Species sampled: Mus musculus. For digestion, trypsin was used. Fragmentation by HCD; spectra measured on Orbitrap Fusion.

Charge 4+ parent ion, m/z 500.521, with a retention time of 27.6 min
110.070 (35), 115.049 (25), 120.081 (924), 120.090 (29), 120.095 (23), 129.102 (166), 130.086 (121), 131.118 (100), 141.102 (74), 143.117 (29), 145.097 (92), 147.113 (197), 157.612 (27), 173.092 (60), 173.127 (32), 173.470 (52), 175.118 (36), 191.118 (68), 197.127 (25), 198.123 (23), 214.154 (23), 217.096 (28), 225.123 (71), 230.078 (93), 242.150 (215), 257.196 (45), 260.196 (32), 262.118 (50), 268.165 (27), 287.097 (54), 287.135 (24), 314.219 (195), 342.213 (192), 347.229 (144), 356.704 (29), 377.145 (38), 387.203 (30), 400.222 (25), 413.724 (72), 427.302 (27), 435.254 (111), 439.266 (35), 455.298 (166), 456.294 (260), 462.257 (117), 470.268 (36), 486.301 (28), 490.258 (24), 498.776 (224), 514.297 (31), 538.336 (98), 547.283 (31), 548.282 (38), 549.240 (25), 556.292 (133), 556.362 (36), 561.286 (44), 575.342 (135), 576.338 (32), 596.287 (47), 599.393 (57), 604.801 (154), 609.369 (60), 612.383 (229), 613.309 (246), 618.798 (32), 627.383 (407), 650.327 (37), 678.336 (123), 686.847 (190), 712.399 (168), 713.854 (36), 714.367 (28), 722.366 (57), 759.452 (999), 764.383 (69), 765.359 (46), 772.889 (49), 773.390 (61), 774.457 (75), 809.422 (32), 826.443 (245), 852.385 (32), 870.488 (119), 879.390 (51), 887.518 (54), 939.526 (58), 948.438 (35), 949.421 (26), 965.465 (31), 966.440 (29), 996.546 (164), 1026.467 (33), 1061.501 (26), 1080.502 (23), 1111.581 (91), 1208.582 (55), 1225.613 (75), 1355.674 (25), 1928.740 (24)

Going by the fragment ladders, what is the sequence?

The 4+ precursor ion, m/z 500.521, has neutral mass 1998.055 Da.

y ladder as read from the C-terminus, with water plus a proton (19.018) as the base:
y1 147.113: +128.095 = K
y2 260.196: +113.083 = L/I
y3 347.229: +87.033 = S
y4 462.257: +115.028 = D
y5 575.342: +113.085 = L/I
y6 712.399: +137.057 = H
y7 826.443: +114.044 = N
y8 939.526: +113.083 = L/I
y9 996.546: +57.020 = G
y10 1111.581: +115.035 = D
y11 1225.613: +114.032 = N
Subtract the last y ion from the whole peptide (MH+): 773.45 = residues not identified by this step

b ladder as read from the N-terminus, with a proton (1.007) as the base:
b ion 342.213: +341.206 = residues not identified by this step
b ion 455.298: +113.085 = L/I
b ion 627.383: +172.085 = possibly A + T
b ion 774.457: +147.074 = F

Putting the steps together: [341.206 Da]L[172.085 Da]FNDGLNHLDSLK. This is not a full sequence. I and L are not distinguished.

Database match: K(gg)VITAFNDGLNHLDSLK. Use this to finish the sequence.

- K(gg)V: calculated 341.206, observed 341.206
- TA: calculated 172.085, observed 172.085
The whole peptide comes to 1998.053 Da, against 1998.055 measured.

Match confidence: near certain
Marked peaks: 147.113 is y_1, 260.196 is y_2, 347.229 is y_3, 462.257 is y_4, 575.342 is y_5, 712.399 is y_6, 356.704 is y_6²⁺, 826.443 is y_7, 413.724 is y_7²⁺, 939.526 is y_8, 470.268 is y_8²⁺, 996.546 is y_9, 498.776 is y_9²⁺, 1111.581 is y_10, 556.292 is y_10²⁺, 1225.613 is y_11, 613.309 is y_11²⁺, 686.847 is y_12²⁺, 722.366 is y_13²⁺, 772.889 is y_14²⁺, 342.213 is b_2, 455.298 is b_3, 627.383 is b_5, 774.457 is b_6, 129.102 is y_1-H2O, 130.086 is y_1-NH3, 809.422 is y_7-NH3, 490.258 is y_9-NH3²⁺, 547.283 is y_10-H2O²⁺, 1208.582 is y_11-NH3, 604.801 is y_11-NH3²⁺, 678.336 is y_12-NH3²⁺, 713.854 is y_13-NH3²⁺, 764.383 is y_14-NH3²⁺, 538.336 is b_4-H2O, 609.369 is b_5-H2O, 870.488 is b_7-H2O, 314.219 is a_2, 427.302 is a_3, 145.097 is internal-TA-CO, 173.092 is internal-TA, 230.078 is internal-ND, 262.118 is internal-FN, 287.097 is internal-NDG, 377.145 is internal-FND, 110.070 is Imm-H, 120.081 is Imm-F, 773.390 is y_14²⁺ iso1